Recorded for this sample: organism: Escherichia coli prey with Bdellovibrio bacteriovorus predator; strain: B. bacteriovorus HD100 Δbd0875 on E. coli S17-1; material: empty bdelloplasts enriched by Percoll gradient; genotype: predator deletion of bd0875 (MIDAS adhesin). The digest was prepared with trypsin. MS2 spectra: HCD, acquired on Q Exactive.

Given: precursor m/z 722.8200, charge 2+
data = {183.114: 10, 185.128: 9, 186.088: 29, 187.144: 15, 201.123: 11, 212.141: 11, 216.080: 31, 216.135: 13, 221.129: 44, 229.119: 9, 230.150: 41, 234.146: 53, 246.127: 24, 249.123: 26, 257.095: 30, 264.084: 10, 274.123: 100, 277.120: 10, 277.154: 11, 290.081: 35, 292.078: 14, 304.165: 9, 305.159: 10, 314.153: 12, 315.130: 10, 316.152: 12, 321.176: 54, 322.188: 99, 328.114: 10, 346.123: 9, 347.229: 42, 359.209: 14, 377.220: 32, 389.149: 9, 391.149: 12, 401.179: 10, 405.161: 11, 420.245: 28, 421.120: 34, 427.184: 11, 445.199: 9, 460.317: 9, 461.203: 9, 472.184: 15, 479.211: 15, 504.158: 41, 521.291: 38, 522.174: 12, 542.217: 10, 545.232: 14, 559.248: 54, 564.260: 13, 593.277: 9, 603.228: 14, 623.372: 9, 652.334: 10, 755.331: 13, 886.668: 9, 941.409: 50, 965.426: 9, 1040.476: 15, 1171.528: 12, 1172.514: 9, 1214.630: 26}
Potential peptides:
1) LC[Carbamidomethyl]MVC[Carbamidomethyl]EMTVSSK - 99%
Error: +1.7 ppm
Explained intensity: 34%
Precursor neutral mass: 1443.625 Da
Stretches of unproven order: L1-C2, C5-E6, S11-K12
Annotation: {"234.15": "y2", "321.18": "y3", "420.25": "y4", "521.29": "y5", "652.33": "y6", "941.41": "y8", "1040.48": "y9", "1171.53": "y10", "274.12": "b2", "405.16": "b3", "216.14": "y2-H2O", "246.13": "a2", "389.15": "int VC[Carbamidomethyl]E", "391.15": "int C[Carbamidomethyl]MV", "421.12": "int C[Carbamidomethyl]EM", "461.20": "int EMTV"}